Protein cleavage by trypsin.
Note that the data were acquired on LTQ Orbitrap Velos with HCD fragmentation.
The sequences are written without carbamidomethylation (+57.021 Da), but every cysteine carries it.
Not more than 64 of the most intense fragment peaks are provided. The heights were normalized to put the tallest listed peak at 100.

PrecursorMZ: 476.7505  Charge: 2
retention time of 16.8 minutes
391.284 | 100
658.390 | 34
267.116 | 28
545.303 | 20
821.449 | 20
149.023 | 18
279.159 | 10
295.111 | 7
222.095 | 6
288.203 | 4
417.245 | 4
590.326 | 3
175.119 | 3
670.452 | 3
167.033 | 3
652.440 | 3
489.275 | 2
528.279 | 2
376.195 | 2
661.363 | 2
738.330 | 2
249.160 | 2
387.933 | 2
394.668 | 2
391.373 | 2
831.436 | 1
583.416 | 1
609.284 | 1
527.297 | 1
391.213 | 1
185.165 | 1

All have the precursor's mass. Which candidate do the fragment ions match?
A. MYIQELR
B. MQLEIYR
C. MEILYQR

A
Compare the matched b and y ions: 7 for A, 2 for B and 2 for C.

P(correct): 0.99
Annotation: y1 = 175.119 | a2 = 267.116 | y2 = 288.203 | b2 = 295.111 | y3 = 417.245 | y4-H2O = 527.297 | y4-NH3 = 528.279 | y4 = 545.303 | y5 = 658.390 | y6 = 821.449